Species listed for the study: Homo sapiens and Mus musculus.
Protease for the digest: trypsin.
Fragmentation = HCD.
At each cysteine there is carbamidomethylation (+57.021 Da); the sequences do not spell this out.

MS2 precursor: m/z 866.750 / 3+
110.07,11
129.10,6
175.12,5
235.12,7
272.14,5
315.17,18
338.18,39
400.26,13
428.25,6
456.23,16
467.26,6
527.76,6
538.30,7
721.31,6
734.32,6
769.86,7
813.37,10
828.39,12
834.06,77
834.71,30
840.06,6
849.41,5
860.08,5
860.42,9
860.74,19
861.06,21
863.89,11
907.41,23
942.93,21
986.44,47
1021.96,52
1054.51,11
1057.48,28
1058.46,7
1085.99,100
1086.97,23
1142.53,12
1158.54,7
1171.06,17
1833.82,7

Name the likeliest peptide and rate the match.
SGLGLGAASASTSGSGPADSVMRQDYR
Match probability: 90%

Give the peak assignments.
175.12: y1
338.18: y2
1054.51: y8
527.76: y8^2+
769.86: y14^2+
813.37: y15^2+
863.89: y16^2+
907.41: y17^2+
942.93: y18^2+
986.44: y19^2+
1021.96: y20^2+
1057.48: y21^2+
1085.99: y22^2+
1142.53: y23^2+
1171.06: y24^2+
315.17: b4
428.25: b5
467.26: b6-H2O
538.30: b7-H2O
400.26: a5
860.74: parent-H2O^3+
861.06: parent-NH3^3+

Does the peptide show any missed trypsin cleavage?
The chain stayed uncut after R23, which makes 1.